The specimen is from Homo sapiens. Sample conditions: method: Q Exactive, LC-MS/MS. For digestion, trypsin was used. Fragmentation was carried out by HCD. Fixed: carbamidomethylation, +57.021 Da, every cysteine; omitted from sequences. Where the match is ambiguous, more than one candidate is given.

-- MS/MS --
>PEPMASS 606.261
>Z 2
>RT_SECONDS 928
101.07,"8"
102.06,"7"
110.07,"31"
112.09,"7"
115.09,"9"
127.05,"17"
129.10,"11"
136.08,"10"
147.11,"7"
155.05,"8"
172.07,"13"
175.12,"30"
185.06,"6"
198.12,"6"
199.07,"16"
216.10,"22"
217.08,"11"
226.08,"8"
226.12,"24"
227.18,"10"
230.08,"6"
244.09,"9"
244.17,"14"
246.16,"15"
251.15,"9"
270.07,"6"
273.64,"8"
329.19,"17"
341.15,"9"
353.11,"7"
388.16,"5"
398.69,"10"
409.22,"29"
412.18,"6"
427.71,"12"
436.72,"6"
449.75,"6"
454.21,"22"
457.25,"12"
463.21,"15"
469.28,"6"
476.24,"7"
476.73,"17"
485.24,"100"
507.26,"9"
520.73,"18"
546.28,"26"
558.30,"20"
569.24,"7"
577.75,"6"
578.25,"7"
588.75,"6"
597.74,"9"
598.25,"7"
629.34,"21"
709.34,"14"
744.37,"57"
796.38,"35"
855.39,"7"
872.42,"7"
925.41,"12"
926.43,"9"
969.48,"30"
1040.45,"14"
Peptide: GNN(deam)ESYHYAR
Confidence in the match: secure
Chemical formula: C51H70N16O19
Calculated mass: 1210.5003 Da
Protein match: 1,4-alpha-glucan-branching enzyme (GBE1, Q04446)
Location: 555-564
Measured neutral mass: 1210.507 Da
Matched peaks: 175.12: y1, 246.16: y2, 409.22: y3, 546.28: y4, 709.34: y5, 796.38: y6, 398.69: y6++, 925.41: y7, 463.21: y7++, 1040.45: y8, 520.73: y8++, 577.75: y9++, 172.07: b2, 454.21: y7-H2O++, 569.24: y9-NH3++, 155.05: b2-NH3, 270.07: b3-NH3, 388.16: int(SYH), 102.06: imm(E), 110.07: imm(H), 112.09: imm(R-NH3), 136.08: imm(Y), 578.25: y9++ M+1